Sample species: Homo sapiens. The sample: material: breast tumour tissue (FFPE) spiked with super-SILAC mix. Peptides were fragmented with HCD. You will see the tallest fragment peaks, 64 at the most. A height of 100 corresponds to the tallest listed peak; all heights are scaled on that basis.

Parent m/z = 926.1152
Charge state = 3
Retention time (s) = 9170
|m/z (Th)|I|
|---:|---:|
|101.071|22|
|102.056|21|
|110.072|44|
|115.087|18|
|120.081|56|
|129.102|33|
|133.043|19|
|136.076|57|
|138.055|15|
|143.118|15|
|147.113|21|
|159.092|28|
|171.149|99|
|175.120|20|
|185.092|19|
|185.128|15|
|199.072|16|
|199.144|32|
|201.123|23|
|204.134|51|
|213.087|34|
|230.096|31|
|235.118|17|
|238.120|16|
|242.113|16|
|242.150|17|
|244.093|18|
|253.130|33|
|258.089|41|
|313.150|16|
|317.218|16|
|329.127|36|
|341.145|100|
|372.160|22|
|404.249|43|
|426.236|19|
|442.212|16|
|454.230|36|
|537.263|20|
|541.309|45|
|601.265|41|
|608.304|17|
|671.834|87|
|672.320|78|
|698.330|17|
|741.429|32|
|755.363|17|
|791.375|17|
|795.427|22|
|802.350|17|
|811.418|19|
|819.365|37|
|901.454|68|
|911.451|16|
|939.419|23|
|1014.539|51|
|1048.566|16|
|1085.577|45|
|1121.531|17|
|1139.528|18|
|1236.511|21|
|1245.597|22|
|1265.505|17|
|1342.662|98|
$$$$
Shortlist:
1. VVPDQLM(ox)AFGGSSEPC(cam)ALC(cam)SLHSIGK (90%)
PTMs: oxidation on M7, carbamidomethylation on C16 and carbamidomethylation on C19; Molecular formula: C118H190N32O39S3; Precursor error: +7.5 ppm; Explained intensity: 56%; Bonds covered: 12 of 25; Organism: Homo sapiens
Fragment ions: y_1 (147.113) | y_2 (204.134) | y_3 (317.218) | y_4 (404.249) | y_5 (541.309) | y_7 (741.429) | y_8 (901.454) | y_9 (1014.539) | y_10 (1085.577) | y_11 (1245.597) | y_12 (1342.662) | y_12++ (671.834) | b_2 (199.144) | y_1-H2O (129.102) | a_2 (171.149) | int PC(cam)A (329.127) | int PDQ (341.145) | int PC(cam)AL (442.212) | int PDQL (454.230) | int PDQLM(ox) (601.265) | Imm-Q (101.071) | Imm-E (102.056) | Imm-H (110.072) | Imm-F (120.081) | Imm-C(cam) (133.043)